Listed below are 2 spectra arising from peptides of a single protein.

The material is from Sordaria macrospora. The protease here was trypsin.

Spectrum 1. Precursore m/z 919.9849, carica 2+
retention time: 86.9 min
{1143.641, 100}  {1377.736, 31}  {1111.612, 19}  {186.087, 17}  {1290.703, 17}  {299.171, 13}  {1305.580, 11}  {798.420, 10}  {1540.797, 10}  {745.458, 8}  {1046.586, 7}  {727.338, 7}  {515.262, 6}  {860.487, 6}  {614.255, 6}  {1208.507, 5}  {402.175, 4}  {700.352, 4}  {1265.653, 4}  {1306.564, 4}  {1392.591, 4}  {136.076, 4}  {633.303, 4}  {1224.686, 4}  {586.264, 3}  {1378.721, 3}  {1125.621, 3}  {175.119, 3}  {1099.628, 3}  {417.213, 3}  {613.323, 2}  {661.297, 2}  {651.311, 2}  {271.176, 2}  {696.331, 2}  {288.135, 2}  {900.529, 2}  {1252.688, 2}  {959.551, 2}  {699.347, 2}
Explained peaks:
* 175.119 = y1+
* 745.458 = y7+
* 860.487 = y8+
* 959.551 = y9+
* 1046.586 = y10+
* 1143.641 = y11+
* 1290.703 = y12+
* 1377.736 = y13+
* 1540.797 = y14+
* 186.087 = b2+
* 299.171 = b3+
* 696.331 = b6+
* 1125.621 = y11-H2O+
* 271.176 = a3+
* 613.323 = int. PSVDTL
* 136.076 = imm(Y)
Candidates, best first:
1. ANLYSFPSVDTLATALR	0.99

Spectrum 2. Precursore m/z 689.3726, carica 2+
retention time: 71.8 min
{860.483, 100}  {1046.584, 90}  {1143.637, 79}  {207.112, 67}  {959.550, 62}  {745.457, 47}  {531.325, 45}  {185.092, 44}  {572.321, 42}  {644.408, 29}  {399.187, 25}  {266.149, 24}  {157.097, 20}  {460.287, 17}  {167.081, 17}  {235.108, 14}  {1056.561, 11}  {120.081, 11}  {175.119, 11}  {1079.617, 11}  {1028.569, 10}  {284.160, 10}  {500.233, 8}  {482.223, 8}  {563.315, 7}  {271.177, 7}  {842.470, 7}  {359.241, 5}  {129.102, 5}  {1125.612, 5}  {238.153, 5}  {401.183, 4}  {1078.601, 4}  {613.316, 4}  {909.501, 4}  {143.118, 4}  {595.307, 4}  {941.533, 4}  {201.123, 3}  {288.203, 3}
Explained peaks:
* 175.119 = y1+
* 288.203 = y2+
* 359.241 = y3+
* 460.287 = y4+
* 531.325 = y5+
* 644.408 = y6+
* 745.457 = y7+
* 860.483 = y8+
* 959.550 = y9+
* 1046.584 = y10+
* 1143.637 = y11+
* 572.321 = y11++
* 235.108 = b2+
* 271.177 = y2-NH3+
* 842.470 = y8-H2O+
* 941.533 = y9-H2O+
* 1028.569 = y10-H2O+
* 563.315 = y11-H2O++
* 401.183 = b4-H2O+
* 207.112 = a2+
* 157.097 = int. PS-CO
* 167.081 = int. PS-H2O
* 185.092 = int. PS
* 266.149 = int. PSV-H2O
* 284.160 = int. PSV
* 399.187 = int. PSVD
* 500.233 = int. PSVDT
* 613.316 = int. PSVDTL
* 120.081 = imm(F)
Candidates, best first:
1. SFPSVDTLATALR	0.99

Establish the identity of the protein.
6-phosphogluconolactonase (SMACR_00174, A0A8S8ZIU3).

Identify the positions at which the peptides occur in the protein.
ANLYSFPSVDTLATALR (5-21), SFPSVDTLATALR (9-21).

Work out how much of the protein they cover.
Covered: 17 of 261 residues = 7%.